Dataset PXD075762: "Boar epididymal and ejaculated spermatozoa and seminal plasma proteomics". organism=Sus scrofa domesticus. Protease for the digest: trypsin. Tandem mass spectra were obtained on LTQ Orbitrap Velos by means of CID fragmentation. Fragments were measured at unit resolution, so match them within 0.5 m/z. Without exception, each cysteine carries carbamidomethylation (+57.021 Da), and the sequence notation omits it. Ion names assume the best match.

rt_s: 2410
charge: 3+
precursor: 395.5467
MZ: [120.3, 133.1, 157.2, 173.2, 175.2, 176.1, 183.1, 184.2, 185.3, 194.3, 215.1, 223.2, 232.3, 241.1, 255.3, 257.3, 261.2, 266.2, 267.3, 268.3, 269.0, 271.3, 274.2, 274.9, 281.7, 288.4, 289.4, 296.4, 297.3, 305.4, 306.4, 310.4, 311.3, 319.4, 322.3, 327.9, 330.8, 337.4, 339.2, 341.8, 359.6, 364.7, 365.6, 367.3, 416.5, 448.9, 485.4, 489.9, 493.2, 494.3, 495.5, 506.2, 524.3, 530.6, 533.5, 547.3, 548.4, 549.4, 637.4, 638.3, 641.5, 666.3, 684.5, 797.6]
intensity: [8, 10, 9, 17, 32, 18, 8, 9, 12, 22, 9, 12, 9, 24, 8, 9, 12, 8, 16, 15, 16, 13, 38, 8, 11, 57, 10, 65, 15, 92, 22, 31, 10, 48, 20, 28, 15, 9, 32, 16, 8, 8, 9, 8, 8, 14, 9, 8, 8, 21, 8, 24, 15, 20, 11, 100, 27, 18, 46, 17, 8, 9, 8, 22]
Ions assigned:
y1 175.2
y4 2+ 274.9
y8 2+ 493.2
b3 288.4
b5 524.3
b6 637.4
b6 2+ 319.4
b7 797.6
b6-H2O 2+ 310.4
a2 173.2
b6 M+1 638.3
Assignment: ISSVHLCGRR
ID confidence: about even